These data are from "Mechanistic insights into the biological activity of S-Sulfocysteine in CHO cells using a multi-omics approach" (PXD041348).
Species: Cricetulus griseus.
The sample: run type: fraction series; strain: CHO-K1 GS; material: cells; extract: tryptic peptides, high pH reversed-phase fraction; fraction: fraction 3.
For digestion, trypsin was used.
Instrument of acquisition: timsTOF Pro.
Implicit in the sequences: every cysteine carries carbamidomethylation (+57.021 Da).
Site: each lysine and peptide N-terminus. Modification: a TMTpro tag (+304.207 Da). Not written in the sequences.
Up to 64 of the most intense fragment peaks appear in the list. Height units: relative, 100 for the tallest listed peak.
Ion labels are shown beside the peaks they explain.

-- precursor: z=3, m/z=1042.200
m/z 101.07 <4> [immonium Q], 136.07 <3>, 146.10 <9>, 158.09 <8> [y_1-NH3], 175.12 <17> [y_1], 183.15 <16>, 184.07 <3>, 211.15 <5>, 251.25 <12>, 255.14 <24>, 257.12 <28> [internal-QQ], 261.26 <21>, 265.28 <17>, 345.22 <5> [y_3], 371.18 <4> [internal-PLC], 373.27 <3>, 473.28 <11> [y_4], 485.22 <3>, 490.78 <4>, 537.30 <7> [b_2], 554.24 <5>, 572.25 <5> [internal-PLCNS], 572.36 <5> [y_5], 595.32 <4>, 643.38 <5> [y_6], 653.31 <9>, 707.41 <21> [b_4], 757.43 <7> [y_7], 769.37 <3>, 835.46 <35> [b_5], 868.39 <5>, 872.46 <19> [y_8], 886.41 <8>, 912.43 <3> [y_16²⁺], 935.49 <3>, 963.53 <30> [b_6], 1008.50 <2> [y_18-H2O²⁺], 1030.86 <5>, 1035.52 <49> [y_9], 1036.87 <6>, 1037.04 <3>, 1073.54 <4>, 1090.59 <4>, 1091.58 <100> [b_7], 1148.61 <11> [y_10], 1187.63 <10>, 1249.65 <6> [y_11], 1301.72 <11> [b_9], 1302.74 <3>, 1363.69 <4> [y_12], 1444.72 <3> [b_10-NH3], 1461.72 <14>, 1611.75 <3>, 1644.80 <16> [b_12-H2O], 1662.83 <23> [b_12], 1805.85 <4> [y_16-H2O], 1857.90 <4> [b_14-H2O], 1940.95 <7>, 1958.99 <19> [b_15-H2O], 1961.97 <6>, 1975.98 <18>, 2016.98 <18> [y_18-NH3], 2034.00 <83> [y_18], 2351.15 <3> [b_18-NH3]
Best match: MTGLQQQPLCNSVNTIYDNAVQGLR
P(correct): 99%
Other possibilities: none
Modified residues: only the fixed ones; Elemental formula: C126[13C]7H219N37[15N]2O43S2; Calculated monoisotopic mass: 3123.5766 Da; Intensity explained: 70%; Measured neutral mass: 3123.578 Da; Order not shown by the fragments: M1-T2, G3-L4, P8-L9, C10-S12, G23-L24